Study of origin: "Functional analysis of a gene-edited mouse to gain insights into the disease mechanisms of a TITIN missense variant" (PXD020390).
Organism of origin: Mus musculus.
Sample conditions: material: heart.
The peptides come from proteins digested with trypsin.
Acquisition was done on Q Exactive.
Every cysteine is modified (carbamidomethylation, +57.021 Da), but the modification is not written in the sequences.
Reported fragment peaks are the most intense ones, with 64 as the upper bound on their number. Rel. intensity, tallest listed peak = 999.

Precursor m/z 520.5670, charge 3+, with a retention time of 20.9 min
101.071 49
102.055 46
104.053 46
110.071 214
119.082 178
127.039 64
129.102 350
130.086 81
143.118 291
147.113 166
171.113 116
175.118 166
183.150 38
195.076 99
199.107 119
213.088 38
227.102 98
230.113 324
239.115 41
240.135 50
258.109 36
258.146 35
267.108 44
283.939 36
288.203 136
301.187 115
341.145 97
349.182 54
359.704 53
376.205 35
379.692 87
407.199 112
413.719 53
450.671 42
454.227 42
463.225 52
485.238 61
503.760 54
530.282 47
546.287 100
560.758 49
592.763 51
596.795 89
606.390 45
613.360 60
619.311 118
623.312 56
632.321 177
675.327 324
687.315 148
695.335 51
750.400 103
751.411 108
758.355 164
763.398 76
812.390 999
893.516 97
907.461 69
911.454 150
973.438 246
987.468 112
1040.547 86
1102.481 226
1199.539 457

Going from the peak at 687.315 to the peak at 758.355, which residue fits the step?
Observed 71.040, residue mass 71.037, matched to alanine (A).

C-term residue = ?
It is arginine (R).

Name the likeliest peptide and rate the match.
TQMPENTASNHSSR 98%

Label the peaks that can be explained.
175.12 is y1, 349.18 is y3, 687.32 is y6, 758.36 is y7, 973.44 is y9, 1102.48 is y10, 1199.54 is y11, 230.11 is b2, 213.09 is b2-NH3, 341.15 is int(PEN), 101.07 is imm(Q), 102.06 is imm(E), 104.05 is imm(M), 110.07 is imm(H)

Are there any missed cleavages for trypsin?
No, none.

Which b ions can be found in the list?
b2.

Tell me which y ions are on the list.
y1, y3, y6, y7, y9, y10 and y11.

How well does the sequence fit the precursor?
The mass error is -0.2 ppm, as the calculated m/z is 520.5671.